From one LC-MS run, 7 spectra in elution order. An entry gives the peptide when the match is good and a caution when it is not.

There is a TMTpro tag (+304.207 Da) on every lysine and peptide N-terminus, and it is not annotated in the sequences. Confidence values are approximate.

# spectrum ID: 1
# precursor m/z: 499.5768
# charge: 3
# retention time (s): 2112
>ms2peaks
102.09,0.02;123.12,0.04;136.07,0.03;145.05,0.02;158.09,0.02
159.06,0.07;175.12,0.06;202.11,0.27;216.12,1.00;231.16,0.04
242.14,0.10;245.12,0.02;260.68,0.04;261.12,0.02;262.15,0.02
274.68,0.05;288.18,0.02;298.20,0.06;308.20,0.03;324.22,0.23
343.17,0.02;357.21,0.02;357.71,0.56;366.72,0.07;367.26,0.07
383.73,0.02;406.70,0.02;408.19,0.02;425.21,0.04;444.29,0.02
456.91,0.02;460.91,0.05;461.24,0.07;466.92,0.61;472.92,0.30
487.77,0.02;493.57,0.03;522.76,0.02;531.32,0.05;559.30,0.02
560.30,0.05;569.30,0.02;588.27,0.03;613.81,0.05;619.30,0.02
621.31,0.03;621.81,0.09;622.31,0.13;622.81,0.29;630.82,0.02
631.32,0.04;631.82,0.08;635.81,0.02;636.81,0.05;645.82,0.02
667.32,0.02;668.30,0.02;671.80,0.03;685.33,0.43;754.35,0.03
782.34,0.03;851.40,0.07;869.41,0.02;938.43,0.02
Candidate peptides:
- RSPS[Phospho]PYYSR (99%)
Elemental formula: C57[13C]7H99N16[15N]2O21P
Order not shown by the fragments: P3-S4
Explained peaks: 136.07 [imm. Y], 158.09 [y1-NH3], 175.12 [y1], 231.16 [b1²⁺], 245.12 [y2-NH3], 262.15 [y2], 274.68 [b2²⁺], 343.17 [y5²⁺], 357.71 [b4-H3PO4²⁺], 406.70 [b4²⁺], 408.19 [y3-NH3], 425.21 [y3], 466.92 [precursor-H3PO4³⁺], 487.77 [b6-H3PO4²⁺], 493.57 [precursor-H2O³⁺], 531.32 [b2-NH3], 569.30 [b7-H3PO4²⁺], 588.27 [y4], 667.32 [y5-H2O], 668.30 [y5-NH3], 685.33 [y5], 754.35 [y6-H3PO4], 851.40 [y7-H3PO4], 938.43 [y8-H3PO4]

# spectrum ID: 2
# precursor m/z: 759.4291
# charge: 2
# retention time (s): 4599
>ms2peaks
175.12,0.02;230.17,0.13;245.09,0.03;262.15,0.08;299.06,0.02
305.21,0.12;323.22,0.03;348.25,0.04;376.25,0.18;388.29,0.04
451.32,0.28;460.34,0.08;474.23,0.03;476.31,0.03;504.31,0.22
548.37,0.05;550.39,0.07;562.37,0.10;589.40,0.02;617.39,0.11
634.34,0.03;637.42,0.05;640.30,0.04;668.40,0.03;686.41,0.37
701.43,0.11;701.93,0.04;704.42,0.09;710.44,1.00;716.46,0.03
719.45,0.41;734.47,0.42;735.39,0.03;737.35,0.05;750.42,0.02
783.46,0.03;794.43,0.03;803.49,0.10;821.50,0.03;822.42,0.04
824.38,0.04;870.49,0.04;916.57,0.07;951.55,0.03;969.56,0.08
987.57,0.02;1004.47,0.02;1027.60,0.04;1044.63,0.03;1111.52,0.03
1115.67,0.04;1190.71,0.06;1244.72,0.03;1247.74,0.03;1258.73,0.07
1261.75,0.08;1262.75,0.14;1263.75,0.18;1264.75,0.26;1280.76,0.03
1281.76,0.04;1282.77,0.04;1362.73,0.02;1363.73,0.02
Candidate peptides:
- AQLS[Phospho]PSVK (99%)
Elemental formula: C52[13C]14H115N12[15N]4O21P
Order not shown by the fragments: none
Explained peaks: 305.21 [tag ion], 348.25 [a1], 376.25 [b1], 451.32 [y1], 476.31 [a2], 504.31 [b2], 550.39 [y2], 589.40 [a3], 617.39 [b3], 637.42 [y3], 686.41 [b4-H3PO4], 710.44 [precursor-H3PO4²⁺], 716.46 [y4-H2O], 734.47 [y4], 750.42 [precursor-H2O²⁺], 783.46 [b5-H3PO4], 803.49 [y5-H3PO4], 870.49 [b6-H3PO4], 916.57 [y6-H3PO4], 969.56 [b7-H3PO4], 1044.63 [y7-H3PO4]

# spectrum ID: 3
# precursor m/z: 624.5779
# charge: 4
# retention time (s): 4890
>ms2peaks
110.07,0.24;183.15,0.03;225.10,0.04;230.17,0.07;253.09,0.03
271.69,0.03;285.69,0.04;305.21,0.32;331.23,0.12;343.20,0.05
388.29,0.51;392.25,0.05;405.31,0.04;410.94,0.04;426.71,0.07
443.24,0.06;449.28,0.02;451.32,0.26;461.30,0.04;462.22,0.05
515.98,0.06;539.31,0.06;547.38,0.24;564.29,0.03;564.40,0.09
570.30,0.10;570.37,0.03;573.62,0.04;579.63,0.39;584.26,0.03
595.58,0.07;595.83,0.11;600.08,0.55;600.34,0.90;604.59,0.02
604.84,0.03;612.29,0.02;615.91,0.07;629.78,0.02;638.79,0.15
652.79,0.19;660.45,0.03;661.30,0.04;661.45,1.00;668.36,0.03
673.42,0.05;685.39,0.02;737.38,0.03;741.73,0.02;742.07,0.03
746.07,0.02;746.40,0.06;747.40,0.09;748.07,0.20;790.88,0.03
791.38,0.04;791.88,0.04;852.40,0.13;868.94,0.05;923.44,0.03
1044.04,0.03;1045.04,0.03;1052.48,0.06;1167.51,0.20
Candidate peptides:
- SFES[Phospho]DAEDHKPLK (99%)
Elemental formula: C89[13C]21H175N20[15N]6O36P
Order not shown by the fragments: S4-D5, A6-E7
Explained peaks: 110.07 [imm. H], 225.10 [internal-DH-CO], 253.09 [internal-DH], 305.21 [tag ion], 331.23 [y3²⁺], 392.25 [b1], 410.94 [y5³⁺], 449.28 [y6³⁺], 451.32 [y1], 515.98 [y8³⁺], 539.31 [b2], 547.38 [y4²⁺], 564.40 [y2], 570.37 [internal-HK], 600.08 [precursor-H3PO4⁴⁺], 600.34 [precursor-H3PO4⁴⁺ M+1], 612.29 [b10³⁺], 615.91 [y5²⁺], 652.79 [b9-H3PO4²⁺], 661.45 [y3], 668.36 [b3], 673.42 [y6²⁺], 685.39 [internal-DHK], 737.38 [b4-H3PO4], 852.40 [b5-H3PO4], 868.94 [b10-H3PO4²⁺], 923.44 [b6-H3PO4], 1052.48 [b7-H3PO4], 1167.51 [b8-H3PO4]

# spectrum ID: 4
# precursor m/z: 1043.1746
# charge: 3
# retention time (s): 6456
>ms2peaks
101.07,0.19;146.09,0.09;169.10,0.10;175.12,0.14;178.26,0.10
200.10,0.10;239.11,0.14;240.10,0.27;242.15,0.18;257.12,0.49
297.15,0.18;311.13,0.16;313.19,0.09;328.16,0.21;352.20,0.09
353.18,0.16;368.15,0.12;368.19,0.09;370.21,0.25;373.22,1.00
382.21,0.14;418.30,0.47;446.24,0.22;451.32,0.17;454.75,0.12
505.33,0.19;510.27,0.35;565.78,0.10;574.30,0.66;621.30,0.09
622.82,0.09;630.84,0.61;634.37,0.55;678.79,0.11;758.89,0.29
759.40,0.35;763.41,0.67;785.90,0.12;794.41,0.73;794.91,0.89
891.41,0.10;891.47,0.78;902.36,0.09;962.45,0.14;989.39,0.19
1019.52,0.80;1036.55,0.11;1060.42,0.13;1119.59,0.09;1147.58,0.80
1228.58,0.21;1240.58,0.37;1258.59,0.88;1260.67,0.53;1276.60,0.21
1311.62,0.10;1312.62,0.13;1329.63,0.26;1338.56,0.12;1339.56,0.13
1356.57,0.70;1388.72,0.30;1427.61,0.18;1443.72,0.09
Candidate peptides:
- ISEEQQQLQQALAPAQASSSSST[Phospho]PTR (45%)
- ISEEQQQLQQALAPAQASSSSS[Phospho]TPTR (15%)
- ISEEQQQLQQALAPAQASSSS[Phospho]STPTR (15%)
- ISEEQQQLQQALAPAQASSS[Phospho]SSTPTR (10%)
Explained peaks for the first candidate: 101.07 [imm. Q], 169.10 [internal-AP], 175.12 [y1], 200.10 [internal-QA], 242.15 [internal-QL], 257.12 [internal-QQ], 297.15 [internal-PAQ], 313.19 [internal-QAL], 328.16 [internal-QQA], 368.19 [internal-APAQ], 370.21 [internal-QQL], 373.22 [y3], 418.30 [b1], 505.33 [b2], 634.37 [b3], 678.79 [y13²⁺], 763.41 [b4], 891.41 [y9-H3PO4], 891.47 [b5], 902.36 [y8], 962.45 [y10-H3PO4], 989.39 [y9], 1019.52 [b6], 1060.42 [y10], 1119.59 [a7], 1147.58 [b7], 1258.59 [y13-H3PO4], 1260.67 [b8], 1329.63 [y14-H3PO4], 1338.56 [y13-H2O], 1339.56 [y13-H2O M+1], 1356.57 [y13], 1388.72 [b9], 1427.61 [y14]

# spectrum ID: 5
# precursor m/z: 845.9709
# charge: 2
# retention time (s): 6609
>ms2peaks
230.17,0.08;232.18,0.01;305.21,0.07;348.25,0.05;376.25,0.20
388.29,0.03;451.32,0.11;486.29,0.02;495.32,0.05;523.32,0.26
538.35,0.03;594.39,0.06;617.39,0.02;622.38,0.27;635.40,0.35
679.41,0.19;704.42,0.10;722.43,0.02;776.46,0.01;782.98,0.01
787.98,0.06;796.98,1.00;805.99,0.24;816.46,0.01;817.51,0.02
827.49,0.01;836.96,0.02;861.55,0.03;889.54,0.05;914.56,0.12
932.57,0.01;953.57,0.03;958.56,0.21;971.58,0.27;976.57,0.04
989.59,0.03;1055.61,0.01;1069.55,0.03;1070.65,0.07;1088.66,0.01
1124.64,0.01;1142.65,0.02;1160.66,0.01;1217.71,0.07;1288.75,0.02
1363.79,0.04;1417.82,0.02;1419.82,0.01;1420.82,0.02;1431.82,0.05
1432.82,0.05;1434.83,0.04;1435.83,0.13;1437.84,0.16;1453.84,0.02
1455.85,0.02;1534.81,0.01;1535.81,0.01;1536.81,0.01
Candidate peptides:
- AFVGPLS[Phospho]PSK (98%)
Elemental formula: C63[13C]14H126N13[15N]4O22P
Order not shown by the fragments: none
Explained peaks: 305.21 [tag ion], 348.25 [a1], 376.25 [b1], 451.32 [y1], 486.29 [y7-H3PO4²⁺], 495.32 [a2], 523.32 [b2], 538.35 [y2], 594.39 [a3], 617.39 [y3-H2O], 622.38 [b3], 635.40 [y3], 679.41 [b4], 704.42 [y4-H3PO4], 776.46 [b5], 796.98 [precursor-H3PO4²⁺], 817.51 [y5-H3PO4], 836.96 [precursor-H2O²⁺], 861.55 [a6], 889.54 [b6], 914.56 [y6-H3PO4], 958.56 [b7-H3PO4], 971.58 [y7-H3PO4], 1055.61 [b8-H3PO4], 1069.55 [y7], 1070.65 [y8-H3PO4], 1142.65 [b9-H3PO4], 1217.71 [y9-H3PO4]

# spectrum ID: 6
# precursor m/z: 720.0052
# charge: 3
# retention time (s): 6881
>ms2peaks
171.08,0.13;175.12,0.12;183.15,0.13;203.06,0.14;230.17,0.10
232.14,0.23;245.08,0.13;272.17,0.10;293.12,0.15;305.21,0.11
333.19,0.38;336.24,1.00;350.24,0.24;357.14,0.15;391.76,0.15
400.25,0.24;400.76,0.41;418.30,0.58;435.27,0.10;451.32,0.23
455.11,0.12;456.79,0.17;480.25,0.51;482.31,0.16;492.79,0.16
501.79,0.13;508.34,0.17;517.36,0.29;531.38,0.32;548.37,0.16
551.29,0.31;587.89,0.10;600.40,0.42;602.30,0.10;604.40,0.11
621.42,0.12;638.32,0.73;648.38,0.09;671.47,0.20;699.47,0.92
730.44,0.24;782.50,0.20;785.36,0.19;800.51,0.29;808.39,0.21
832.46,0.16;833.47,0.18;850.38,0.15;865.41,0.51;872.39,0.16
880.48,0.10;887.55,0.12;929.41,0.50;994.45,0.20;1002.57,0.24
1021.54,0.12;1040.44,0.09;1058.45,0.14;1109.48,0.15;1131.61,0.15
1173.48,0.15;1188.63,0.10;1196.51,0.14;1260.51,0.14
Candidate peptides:
- LLS[Phospho]VTSDEGSM[Oxidation]SAFTGR (99%)
Elemental formula: C81[13C]7H146N21[15N]2O35PS
Order not shown by the fragments: S3-T5
Explained peaks: 175.12 [y1], 203.06 [internal-SD], 232.14 [y2], 245.08 [internal-DE], 305.21 [tag ion], 333.19 [y3], 418.30 [b1], 480.25 [y4], 531.38 [b2], 551.29 [y5], 600.40 [b3-H3PO4], 638.32 [y6], 699.47 [b4-H3PO4], 785.36 [y7], 800.51 [b5-H3PO4], 808.39 [y8-CH4SO], 865.41 [y9-CH4SO], 872.39 [y8], 880.48 [b5-H2O], 887.55 [b6-H3PO4], 929.41 [y9], 994.45 [y10-CH4SO], 1002.57 [b7-H3PO4], 1040.44 [y10-H2O], 1058.45 [y10], 1109.48 [y11-CH4SO], 1131.61 [b8-H3PO4], 1173.48 [y11], 1188.63 [b9-H3PO4], 1196.51 [y12-CH4SO], 1260.51 [y12]

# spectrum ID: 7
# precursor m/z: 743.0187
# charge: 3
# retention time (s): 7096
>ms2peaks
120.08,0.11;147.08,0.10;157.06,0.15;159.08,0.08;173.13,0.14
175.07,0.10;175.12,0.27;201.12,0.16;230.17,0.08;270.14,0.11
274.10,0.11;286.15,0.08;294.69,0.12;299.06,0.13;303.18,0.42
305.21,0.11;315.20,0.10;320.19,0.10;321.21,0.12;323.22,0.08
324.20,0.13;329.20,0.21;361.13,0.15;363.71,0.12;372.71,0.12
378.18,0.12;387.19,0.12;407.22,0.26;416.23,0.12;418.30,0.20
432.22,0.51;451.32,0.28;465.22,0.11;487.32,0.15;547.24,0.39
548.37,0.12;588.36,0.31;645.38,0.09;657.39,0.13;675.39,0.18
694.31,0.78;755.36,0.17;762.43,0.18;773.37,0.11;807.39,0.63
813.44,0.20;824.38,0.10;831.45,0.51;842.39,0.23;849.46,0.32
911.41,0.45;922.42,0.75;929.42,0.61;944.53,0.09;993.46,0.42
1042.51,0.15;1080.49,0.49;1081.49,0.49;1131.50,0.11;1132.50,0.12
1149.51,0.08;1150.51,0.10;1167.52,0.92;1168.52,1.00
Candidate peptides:
- LS[Phospho]TSSSISSADLFDEQR (95%)
Elemental formula: C84[13C]7H149N22[15N]2O38P
Order not shown by the fragments: S2-S4, S5-I7
Explained peaks: 120.08 [imm. F], 147.08 [internal-SS-CO], 157.06 [internal-SS-H2O], 159.08 [internal-SA], 173.13 [internal-SI-CO], 175.07 [internal-SS], 175.12 [y1], 201.12 [internal-SI], 274.10 [internal-SAD], 286.15 [y2-NH3], 303.18 [y2], 305.21 [tag ion], 361.13 [internal-SSAD], 418.30 [b1], 432.22 [y3], 487.32 [b2-H3PO4], 547.24 [y4], 588.36 [b3-H3PO4], 675.39 [b4-H3PO4], 694.31 [y5], 755.36 [b4-H2O], 762.43 [b5-H3PO4], 773.37 [b4], 807.39 [y6], 842.39 [b5-H2O], 849.46 [b6-H3PO4], 922.42 [y7], 929.42 [b6-H2O], 993.46 [y8], 1042.51 [b7-H2O], 1080.49 [y9], 1081.49 [y9 M+1], 1149.51 [y10-H2O], 1150.51 [y10-H2O M+1], 1167.52 [y10], 1168.52 [y10 M+1]

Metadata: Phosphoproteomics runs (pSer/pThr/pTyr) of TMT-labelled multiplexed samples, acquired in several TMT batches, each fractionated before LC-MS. The sample: fraction: 7. The protease here was trypsin. Fragmentation method: HCD.